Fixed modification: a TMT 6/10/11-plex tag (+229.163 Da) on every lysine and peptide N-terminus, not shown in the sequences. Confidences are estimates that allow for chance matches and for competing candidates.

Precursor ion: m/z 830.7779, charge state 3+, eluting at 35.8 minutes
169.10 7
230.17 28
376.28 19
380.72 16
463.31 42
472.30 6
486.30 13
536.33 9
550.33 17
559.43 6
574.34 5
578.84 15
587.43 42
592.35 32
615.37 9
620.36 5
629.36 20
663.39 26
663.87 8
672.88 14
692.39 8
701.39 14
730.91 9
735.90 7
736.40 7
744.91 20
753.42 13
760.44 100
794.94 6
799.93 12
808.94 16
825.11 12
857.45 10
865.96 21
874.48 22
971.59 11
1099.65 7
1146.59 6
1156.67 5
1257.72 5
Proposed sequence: KPSAEQGTSGSQNPAESK, 99%
Modifications: only the fixed ones
Formula: C96[13C]12H179N26[15N]3O37
Monoisotopic mass: 2489.3330 Da
Precursor error: -8.5 ppm
Backbone bonds with an ion: 14 of 17
Organism: Equus caballus
Neutral mass: 2489.312 Da
Fragment ions: 376.28 = y1, 463.31 = y2, 592.35 = y3, 663.39 = y4, 760.44 = y5, 380.72 = y5 2+, 874.48 = y6, 1146.59 = y9, 587.43 = b1, 971.59 = b5, 486.30 = b5 2+, 1099.65 = b6, 550.33 = b6 2+, 1156.67 = b7, 578.84 = b7 2+, 1257.72 = b8, 629.36 = b8 2+, 672.88 = b9 2+, 701.39 = b10 2+, 744.91 = b11 2+, 808.94 = b12 2+, 865.96 = b13 2+, 574.34 = y3-H2O, 857.45 = y6-NH3, 620.36 = b8-H2O 2+, 663.87 = b9-H2O 2+, 692.39 = b10-H2O 2+, 735.90 = b11-H2O 2+, 799.93 = b12-H2O 2+, 559.43 = a1, 825.11 = prec-NH3 3+, 169.10 = PA internal, 230.17 = cleaved tag, 736.40 = b11-H2O 2+ M+1

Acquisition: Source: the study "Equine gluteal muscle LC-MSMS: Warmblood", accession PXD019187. The biological source of the sample is Equus caballus. Sample details: strain: Warmblood; material: gluteus medius muscle; mixed groups: myofibrillar myopathy and control horses in one TMT10 set; extract: RIPA buffer protein extract, tryptic peptides. For digestion, trypsin was used. Data acquired on Q Exactive HF.